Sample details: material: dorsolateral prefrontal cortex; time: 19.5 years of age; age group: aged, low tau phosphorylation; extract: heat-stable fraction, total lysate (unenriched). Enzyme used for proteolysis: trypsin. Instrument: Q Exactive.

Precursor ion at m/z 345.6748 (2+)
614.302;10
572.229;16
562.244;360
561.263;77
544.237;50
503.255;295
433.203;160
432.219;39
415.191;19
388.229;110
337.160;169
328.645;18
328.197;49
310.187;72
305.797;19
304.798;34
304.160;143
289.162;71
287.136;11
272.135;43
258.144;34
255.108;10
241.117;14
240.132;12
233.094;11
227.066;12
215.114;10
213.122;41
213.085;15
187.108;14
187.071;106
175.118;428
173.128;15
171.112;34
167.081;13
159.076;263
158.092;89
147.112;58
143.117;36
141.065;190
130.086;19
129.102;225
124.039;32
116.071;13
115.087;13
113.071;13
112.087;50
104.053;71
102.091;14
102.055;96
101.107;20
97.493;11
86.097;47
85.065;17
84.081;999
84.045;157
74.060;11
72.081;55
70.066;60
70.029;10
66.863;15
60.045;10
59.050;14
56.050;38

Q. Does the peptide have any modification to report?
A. Yes, this peptide has deamidation on Q2.

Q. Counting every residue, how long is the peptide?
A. Residue count: 7.

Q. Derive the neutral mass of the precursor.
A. A neutral mass of 689.335 Da follows from (m/z − 1.00728) × 2.

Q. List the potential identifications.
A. KQ(deam)GDGGK - 90%

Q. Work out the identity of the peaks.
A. 84.08 imm(K-17) | 101.11 a1 | 129.10 y1-18 | 130.09 y1-17 | 147.11 y1 | 187.11 y2-17 | 240.13 b2-18 | 241.12 b2-17 | 258.14 b2 | 337.16 p-17^2+ | 415.19 y5-18 | 433.20 y5 | 544.24 b6 | 562.24 y6

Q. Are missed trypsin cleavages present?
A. After K1; 1 in total.

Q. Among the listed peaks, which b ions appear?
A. b2 and b6.